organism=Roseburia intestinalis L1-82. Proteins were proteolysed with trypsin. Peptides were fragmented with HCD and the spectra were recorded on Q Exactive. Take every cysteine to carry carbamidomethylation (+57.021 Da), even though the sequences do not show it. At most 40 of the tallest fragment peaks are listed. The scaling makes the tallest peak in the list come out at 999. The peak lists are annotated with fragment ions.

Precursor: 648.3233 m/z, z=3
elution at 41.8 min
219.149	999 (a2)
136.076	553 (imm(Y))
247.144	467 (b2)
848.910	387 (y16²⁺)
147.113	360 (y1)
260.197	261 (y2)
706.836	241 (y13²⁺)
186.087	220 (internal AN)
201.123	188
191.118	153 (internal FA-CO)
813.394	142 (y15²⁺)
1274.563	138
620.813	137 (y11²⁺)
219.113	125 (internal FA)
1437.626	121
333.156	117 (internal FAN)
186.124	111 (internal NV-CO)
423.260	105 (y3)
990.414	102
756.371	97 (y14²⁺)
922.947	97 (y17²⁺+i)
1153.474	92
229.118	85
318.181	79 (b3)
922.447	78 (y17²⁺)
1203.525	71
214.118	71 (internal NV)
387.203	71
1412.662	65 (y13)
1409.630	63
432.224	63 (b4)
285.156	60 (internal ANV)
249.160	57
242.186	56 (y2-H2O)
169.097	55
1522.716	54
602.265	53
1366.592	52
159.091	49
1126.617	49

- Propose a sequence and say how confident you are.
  {"VFANVGDAMREGMAAYIK": "99%"}

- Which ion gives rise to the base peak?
  The ion a2 accounts for m/z 219.149: the first 2 residues (VF), charge 1+, minus CO.

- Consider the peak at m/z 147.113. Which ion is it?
  The signal at m/z 147.113 is annotated y1: the last residue (K), charge 1+.

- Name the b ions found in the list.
  b2, b3 and b4.